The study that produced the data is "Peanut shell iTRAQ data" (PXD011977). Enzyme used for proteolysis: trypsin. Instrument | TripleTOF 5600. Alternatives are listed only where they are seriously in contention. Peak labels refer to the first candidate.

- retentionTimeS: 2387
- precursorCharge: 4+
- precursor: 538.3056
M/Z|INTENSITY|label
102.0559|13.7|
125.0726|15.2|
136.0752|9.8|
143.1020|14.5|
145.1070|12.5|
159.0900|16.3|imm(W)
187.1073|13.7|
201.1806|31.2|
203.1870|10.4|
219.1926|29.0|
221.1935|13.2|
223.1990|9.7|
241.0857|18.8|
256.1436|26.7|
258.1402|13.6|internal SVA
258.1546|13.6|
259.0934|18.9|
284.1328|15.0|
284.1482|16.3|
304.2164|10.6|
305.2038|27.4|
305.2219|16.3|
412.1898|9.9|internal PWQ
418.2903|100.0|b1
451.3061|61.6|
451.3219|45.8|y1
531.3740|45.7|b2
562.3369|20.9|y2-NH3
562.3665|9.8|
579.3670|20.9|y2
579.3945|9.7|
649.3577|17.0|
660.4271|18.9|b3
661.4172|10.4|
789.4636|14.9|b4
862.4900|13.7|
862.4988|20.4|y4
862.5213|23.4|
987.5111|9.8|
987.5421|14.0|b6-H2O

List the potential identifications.
* (+304.21)-LLEEESVAIPWQK(+304.21) - 0.99

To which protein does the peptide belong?
TauD/TfdA-like domain-containing protein (Ahy_B08g094427, A0A444Y8W7), residues 285 to 297 (shared; other genes: 1).

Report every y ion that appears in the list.
y1, y2 and y4.